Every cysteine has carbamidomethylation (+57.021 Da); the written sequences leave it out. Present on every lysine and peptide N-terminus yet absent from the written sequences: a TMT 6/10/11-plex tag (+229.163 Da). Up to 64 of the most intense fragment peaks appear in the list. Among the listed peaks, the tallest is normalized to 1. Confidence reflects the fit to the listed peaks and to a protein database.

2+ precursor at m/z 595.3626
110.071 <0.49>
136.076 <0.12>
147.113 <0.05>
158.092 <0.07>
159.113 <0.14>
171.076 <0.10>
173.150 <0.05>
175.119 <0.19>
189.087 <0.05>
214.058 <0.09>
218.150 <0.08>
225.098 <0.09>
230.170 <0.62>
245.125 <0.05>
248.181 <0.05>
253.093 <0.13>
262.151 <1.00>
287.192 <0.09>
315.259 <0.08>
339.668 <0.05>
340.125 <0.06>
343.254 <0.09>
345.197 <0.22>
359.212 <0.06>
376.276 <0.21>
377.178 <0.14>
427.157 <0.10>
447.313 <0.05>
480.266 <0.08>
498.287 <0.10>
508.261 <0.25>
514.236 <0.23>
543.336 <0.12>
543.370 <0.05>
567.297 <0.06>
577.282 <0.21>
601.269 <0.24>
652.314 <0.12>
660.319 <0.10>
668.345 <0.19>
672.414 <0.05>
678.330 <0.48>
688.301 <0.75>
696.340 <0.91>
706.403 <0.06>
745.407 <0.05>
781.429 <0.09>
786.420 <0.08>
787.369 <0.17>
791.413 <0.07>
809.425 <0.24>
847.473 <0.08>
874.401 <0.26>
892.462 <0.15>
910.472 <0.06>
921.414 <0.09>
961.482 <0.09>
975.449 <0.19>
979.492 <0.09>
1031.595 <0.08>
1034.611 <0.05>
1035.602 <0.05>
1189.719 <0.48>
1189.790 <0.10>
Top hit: IAEAEAK
Estimated probability: 85%
Chemical formula: C47[13C]8H94N10[15N]2O16
Calculated mass: 1188.7120 Da
Mass error: -1.1 ppm
Explained intensity: 16%
Bonds covered: 4 of 6
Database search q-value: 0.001
Protein's organism: Homo sapiens
Stretches of unproven order: A2-E3, A4-E5
Explained peaks: y1 376.276, y2 447.313, y6 847.473, b1 343.254, b3 543.336, a1 315.259, prec 1189.719, tag ion 230.170

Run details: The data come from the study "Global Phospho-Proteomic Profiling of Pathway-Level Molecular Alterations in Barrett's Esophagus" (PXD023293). Species of origin: Homo sapiens. Conditions of this sample: material: esophageal biopsy; multiplexed: Barrett's esophagus, paired adjacent normal and non-Barrett's control biopsies. Digestion enzyme: trypsin. Spectra from Q Exactive HF-X. Peaks come from MaxQuant's processed lists, in which most multiply charged fragments are given as 1+.